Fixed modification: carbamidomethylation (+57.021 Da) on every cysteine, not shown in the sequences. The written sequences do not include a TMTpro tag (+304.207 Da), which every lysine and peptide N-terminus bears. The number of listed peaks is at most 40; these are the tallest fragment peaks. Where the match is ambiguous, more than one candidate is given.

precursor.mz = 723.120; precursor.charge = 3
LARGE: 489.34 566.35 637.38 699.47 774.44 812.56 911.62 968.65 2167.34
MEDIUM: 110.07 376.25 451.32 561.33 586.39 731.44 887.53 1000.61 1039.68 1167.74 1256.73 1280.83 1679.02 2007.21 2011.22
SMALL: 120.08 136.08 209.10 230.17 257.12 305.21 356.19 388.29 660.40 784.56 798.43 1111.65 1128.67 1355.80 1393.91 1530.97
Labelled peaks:
- imm. H, 110.07
- internal HA, 209.10
- internal GAQ, 257.12
- intact tag, 305.21
- internal VGAQ, 356.19
- b1, 376.25
- y1, 451.32
- b2, 489.34
- y2, 566.35
- b3, 586.39
- y3, 637.38
- b4, 699.47
- y4, 774.44
- a5, 784.56
- b5, 812.56
- y5, 887.53
- b6, 911.62
- b7, 968.65
- y6, 1000.61
- b8, 1039.68
- y7-NH3, 1111.65
- y7, 1128.67
- b9, 1167.74
- y9, 1256.73
- b10, 1280.83
- y10, 1355.80
- b11, 1393.91
- b12, 1530.97
- y13, 1679.02
- precursor, 2167.34
Ranked matches:
  ALPLIVGAQLIHADK (confidence 99%)
Modified residues: only the fixed ones
Calculated mass: 2166.3386 Da
Bonds covered: 14 of 14
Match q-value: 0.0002
Taxon: Rattus norvegicus
Observed mass: 2166.338 Da
Residues the ladder does not order: none

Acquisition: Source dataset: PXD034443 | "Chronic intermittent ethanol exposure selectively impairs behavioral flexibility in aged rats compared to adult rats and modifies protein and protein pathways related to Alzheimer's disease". Organism of origin: Rattus norvegicus. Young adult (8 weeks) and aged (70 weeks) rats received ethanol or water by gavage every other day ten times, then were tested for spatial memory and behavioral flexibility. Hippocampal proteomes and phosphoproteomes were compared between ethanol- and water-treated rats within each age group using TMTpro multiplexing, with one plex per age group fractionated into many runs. Sample details: material: hippocampus; time: aged (70 weeks old at start); tmt mix: ethanol gavage and water gavage rats; fraction: 22. Proteins were cut into peptides with trypsin. The measurements were made on Q Exactive HF.